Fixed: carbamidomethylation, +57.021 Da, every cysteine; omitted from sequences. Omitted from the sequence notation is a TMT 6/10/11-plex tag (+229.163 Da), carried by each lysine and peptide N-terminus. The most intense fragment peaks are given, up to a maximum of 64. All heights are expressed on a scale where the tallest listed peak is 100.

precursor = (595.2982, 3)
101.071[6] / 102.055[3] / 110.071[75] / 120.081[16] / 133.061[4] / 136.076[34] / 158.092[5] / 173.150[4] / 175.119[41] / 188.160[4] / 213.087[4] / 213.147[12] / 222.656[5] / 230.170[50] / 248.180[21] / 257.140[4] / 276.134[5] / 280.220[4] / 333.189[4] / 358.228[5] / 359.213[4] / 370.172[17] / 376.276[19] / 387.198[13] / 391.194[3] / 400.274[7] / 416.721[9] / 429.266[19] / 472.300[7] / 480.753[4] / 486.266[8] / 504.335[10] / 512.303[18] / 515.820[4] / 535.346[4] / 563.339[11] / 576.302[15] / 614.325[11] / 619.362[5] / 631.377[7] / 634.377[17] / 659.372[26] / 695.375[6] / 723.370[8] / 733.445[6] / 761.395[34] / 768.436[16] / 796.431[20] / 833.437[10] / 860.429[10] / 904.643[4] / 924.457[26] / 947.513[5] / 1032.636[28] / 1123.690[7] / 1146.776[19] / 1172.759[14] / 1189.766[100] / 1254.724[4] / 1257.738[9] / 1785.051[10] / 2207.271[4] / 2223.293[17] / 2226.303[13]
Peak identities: y1 +R (175.12), y3 +PD (387.20), y4 +V (486.27), y5 +Q (614.33), y6 +F (761.40), y7 +Y (924.46), b1 +Q (358.23), b2 +A (429.27), b3 +M[Oxidation] (576.30), b4 +F (723.37), b5 +H (860.43), y1-NH3 (158.09), y3-NH3 (370.17), b3-CH4SO (512.30), b4-CH4SO (659.37), b5-CH4SO (796.43), a4 (695.38), Imm-Q (101.07), Imm-H (110.07), Imm-F (120.08), Imm-Y (136.08), whole tag (230.17)
Candidate: QAM[Oxidation]FHYFQVPDR
Confidence in the match: confident
Next best: none
Matched intensity: 51%; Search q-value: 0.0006; Protein's organism: Homo sapiens; Neutral mass: 1782.873 Da; Order taken from the database: P10-D11

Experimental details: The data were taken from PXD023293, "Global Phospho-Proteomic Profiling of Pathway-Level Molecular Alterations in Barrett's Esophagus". The material is from Homo sapiens. Conditions of this sample: material: esophageal biopsy; multiplexed: Barrett's esophagus, paired adjacent normal and non-Barrett's control biopsies. Digestion protease: trypsin. These spectra were measured on Q Exactive HF-X. Peaks come from MaxQuant's processed lists, in which most multiply charged fragments are given as 1+.